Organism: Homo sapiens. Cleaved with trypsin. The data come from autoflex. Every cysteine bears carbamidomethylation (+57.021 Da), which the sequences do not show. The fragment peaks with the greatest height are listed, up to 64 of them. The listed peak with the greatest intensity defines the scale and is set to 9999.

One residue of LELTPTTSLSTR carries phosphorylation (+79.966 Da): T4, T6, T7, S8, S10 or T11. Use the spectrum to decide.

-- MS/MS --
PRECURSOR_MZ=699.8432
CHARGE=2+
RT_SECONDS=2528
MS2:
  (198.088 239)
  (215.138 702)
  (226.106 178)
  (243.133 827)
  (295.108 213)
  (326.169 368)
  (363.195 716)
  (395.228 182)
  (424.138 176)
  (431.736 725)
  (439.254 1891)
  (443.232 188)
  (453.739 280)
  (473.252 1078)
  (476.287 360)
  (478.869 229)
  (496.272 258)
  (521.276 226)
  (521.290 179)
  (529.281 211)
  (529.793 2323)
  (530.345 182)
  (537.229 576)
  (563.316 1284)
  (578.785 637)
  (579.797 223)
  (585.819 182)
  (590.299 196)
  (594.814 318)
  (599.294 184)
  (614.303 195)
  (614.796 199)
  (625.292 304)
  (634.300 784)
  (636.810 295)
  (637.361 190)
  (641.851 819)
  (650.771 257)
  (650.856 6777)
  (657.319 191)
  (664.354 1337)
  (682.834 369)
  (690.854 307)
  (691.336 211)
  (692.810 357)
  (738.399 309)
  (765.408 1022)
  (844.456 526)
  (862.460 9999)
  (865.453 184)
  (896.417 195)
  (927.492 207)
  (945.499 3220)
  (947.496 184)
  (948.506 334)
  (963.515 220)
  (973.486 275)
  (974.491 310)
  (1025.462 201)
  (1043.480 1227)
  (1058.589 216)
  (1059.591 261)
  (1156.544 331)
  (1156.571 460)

T4 is the site: LELT[Phospho]PTTSLSTR. y8++ at 431.736, y7 at 765.408 and y8 at 862.460: consistent with T4, not with T6. On the basis of y6 at 664.354, y7 at 765.408 and y8 at 862.460, the site that fits is T4, not T7. Looking at y5 at 563.316, y6 at 664.354 and y8 at 862.460, the match is with T4, not with S8.

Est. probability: 99%
Peak identities:
- a2, 215.14
- b2, 243.13
- internal LT[Phospho], 295.11
- y3, 363.20
- y8++, 431.74
- b4-H3PO4, 439.25
- y9-H3PO4++, 473.25
- y4, 476.29
- y10-H3PO4++, 529.79
- b4, 537.23
- y5, 563.32
- y10++, 578.79
- y11-H2O++, 634.30
- b6-H3PO4, 637.36
- p-H3PO4++, 650.86
- y6, 664.35
- p-H2O++, 690.85
- p-NH3++, 691.34
- b7-H3PO4, 738.40
- y7, 765.41
- y8-H2O, 844.46
- y8, 862.46
- y9-H3PO4, 945.50
- y9-H2O, 1025.46
- y9, 1043.48
- y10-H3PO4, 1058.59
- y10-H3PO4 isotope, 1059.59
- y10, 1156.57